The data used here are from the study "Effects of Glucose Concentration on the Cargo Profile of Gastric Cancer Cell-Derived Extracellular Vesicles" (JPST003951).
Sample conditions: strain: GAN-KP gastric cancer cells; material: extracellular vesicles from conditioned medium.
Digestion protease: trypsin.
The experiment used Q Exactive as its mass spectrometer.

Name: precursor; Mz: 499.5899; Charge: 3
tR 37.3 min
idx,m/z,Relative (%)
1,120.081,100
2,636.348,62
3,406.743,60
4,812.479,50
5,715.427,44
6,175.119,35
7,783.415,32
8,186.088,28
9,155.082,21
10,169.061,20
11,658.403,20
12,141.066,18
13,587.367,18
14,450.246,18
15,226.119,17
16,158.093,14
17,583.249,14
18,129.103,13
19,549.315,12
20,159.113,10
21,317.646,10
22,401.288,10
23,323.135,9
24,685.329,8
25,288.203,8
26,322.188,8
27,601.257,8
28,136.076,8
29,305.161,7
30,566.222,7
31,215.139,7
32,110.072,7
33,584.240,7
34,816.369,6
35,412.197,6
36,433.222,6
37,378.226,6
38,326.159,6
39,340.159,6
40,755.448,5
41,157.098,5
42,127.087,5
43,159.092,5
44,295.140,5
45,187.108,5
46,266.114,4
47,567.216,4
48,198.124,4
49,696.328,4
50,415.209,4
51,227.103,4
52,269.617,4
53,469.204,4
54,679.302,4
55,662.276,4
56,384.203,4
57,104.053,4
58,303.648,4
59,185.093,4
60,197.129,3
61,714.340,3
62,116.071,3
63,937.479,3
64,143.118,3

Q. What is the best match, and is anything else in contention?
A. {"EDKNNLFSVQFR": "99%"}

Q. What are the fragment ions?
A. 175.119 [y1] | 322.188 [y2] | 450.246 [y3] | 549.315 [y4] | 636.348 [y5] | 783.415 [y6] | 601.257 [b5] | 714.340 [b6] | 158.093 [y1-NH3] | 305.161 [y2-NH3] | 433.222 [y3-NH3] | 469.204 [b4-H2O] | 583.249 [b5-H2O] | 696.328 [b6-H2O] | 120.081 [imm. F]

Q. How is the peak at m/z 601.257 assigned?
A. m/z 601.257 corresponds to b5, i.e. the first 5 residues (EDKNN), charge 1+.

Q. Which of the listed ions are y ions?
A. y1, y2, y3, y4, y5 and y6.

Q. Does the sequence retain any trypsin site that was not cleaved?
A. missed=1; after K3.

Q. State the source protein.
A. Presequence protease, mitochondrial (Pitrm1, Q8K411), residues 82 to 93.